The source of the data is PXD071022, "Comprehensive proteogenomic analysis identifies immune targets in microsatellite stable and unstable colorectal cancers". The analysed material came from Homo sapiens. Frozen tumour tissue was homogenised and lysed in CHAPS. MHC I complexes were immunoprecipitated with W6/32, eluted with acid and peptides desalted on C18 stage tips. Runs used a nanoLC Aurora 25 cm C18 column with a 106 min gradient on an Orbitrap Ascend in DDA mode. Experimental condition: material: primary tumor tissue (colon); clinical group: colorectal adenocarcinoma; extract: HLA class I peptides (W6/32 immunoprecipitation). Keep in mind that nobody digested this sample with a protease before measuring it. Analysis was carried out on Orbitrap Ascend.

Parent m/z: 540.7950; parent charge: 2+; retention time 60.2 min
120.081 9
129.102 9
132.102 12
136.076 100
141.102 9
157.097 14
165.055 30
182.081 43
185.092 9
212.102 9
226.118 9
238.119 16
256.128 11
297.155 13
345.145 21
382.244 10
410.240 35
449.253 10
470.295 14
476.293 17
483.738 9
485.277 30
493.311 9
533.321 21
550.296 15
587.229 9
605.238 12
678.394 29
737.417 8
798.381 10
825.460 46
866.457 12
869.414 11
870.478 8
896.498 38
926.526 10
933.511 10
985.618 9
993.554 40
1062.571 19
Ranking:
1. SPAFKVREF (99%)
Mods: none
Formula: C51H77N13O13
Calculated monoisotopic mass: 1079.5764 Da
Precursor mass error: -0.9 ppm
Share of listed intensity explained: 31%
Neutral mass: 1079.575 Da
Order not shown by the fragments: V6-F9
Peak identities: 550.30 y_4+ | 678.39 y_5+ | 825.46 y_6+ | 896.50 y_7+ | 993.55 y_8+ | 185.09 b_2+ | 256.13 b_3+ | 238.12 b_3-H2O+ | 449.25 b_8-H2O++ | 157.10 a_2+ | 120.08 imm. F